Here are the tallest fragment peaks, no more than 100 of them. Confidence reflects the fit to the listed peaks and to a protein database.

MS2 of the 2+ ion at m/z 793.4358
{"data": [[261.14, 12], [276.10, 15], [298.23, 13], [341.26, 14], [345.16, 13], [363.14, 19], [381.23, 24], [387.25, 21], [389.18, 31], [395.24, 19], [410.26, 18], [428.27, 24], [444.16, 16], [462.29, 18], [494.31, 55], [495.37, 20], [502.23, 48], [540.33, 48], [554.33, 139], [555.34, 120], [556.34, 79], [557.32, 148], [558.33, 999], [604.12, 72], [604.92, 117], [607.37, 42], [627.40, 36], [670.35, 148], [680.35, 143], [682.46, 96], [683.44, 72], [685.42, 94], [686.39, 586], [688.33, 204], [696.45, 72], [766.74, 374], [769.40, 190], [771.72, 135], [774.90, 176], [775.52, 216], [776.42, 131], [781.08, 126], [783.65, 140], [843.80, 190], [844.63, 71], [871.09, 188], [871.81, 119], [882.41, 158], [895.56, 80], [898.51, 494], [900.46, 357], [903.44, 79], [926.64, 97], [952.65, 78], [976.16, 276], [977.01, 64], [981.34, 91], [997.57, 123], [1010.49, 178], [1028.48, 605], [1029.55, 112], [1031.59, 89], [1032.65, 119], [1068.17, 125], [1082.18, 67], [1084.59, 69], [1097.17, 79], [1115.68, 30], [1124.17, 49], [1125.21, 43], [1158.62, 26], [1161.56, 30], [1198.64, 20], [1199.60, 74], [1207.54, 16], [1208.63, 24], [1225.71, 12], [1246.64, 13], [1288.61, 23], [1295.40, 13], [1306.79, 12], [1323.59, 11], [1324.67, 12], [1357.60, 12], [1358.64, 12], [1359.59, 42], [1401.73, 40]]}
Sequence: LLC[+57.0215]DSVVLQPYLR[+10.0083] - 99%
Molecular formula: C65[13C]6H118N14[15N]4O20S
Matched intensity: 49%
Bond coverage: 9 of 12
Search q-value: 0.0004
Neutral mass: 1584.857 Da
Order not fixed by the main ion series: V7-L8, P10-Y11
Assignments:
* 558.33 = y4
* 1028.48 = b9
* 686.39 = y5
* 898.51 = y7
* 900.46 = b8
* 688.33 = b6
* 769.40 = b7-H2O
* 1010.49 = b9-H2O
* 882.41 = b8-H2O
* 670.35 = b6-H2O
* 680.35 = y11²⁺
* 997.57 = y8
* 1029.55 = b9+i
* 1199.60 = y10
* 1084.59 = y9
* 502.23 = b4
* 540.33 = y4-H2O
* 1359.59 = y11
* 1401.73 = b12
* 1288.61 = b11
* 387.25 = b3
* 298.23 = y2

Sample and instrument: organism=Homo sapiens. SILAC-labelled 293T cells transfected with tagged constructs; streptavidin affinity purification; pooled samples on SDS-PAGE, in-gel trypsin digestion; nanoLC C18 reversed phase, Orbitrap Velos Pro, data-dependent Top20 CID. Sample conditions: strain: 293T; material: cell lysate; extract: streptavidin affinity purification. The enzyme used for digestion was trypsin. Instrument | LTQ Orbitrap Velos. The fragment scans are low resolution (about ±0.5 m/z).